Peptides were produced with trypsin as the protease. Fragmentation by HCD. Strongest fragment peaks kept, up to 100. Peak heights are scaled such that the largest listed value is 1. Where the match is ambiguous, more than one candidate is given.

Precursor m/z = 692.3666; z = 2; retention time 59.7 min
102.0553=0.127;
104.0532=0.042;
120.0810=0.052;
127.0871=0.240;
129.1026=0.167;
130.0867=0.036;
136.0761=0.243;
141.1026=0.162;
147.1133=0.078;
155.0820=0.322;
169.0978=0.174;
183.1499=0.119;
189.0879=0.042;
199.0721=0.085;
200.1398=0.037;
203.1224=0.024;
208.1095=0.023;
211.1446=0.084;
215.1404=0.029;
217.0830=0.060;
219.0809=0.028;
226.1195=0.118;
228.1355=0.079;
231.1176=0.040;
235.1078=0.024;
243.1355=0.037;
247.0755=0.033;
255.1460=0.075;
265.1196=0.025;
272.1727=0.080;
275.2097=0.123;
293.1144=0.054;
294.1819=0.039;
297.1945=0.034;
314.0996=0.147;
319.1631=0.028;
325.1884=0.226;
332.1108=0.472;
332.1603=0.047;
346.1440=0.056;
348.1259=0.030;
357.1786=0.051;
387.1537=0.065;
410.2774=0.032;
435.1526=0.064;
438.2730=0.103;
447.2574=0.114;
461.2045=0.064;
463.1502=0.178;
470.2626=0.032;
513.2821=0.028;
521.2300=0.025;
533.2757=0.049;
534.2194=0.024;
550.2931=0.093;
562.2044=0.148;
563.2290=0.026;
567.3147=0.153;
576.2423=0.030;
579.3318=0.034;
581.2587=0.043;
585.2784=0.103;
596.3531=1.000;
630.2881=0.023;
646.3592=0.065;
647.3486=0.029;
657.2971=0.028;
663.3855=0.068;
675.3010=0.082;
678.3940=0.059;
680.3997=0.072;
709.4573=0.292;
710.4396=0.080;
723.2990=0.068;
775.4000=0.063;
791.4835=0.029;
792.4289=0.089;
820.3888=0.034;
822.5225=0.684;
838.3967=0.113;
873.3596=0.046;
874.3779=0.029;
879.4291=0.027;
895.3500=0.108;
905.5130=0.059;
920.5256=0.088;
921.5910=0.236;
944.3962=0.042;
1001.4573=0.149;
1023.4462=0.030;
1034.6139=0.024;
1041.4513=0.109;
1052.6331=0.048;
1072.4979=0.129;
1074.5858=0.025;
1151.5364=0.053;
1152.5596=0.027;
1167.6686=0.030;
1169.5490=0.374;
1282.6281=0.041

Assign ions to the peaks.
104.0532 immonium M, 189.0879 a2, 199.0721 b2-H2O, 217.0830 b2, 226.1195 int PAG, 228.1355 int AGV, 255.1460 y2-NH3, 272.1727 y2, 314.0996 b3-H2O, 325.1884 int PAGV, 332.1108 b3, 346.1440 int DMV, 348.1259 int TDM, 435.1526 a4, 463.1502 b4, 579.3318 y6-NH3, 596.3531 y6, 657.2971 b6-H2O, 675.3010 b6, 822.5225 y8, 921.5910 y9, 1052.6331 y10, 1167.6686 y11

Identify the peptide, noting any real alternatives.
* DTDMVLIPAGVPR | 90%
Apparently also in the isolation window: KGPAPLNLEIPAYEFDGDK/3 at m/z 692.02, with 147.1133 y1, 319.1631 y3, 581.2587 y5, 678.3940 b7, 791.4835 b8, 873.3596 y7, 920.5256 b9, 1041.4513 y9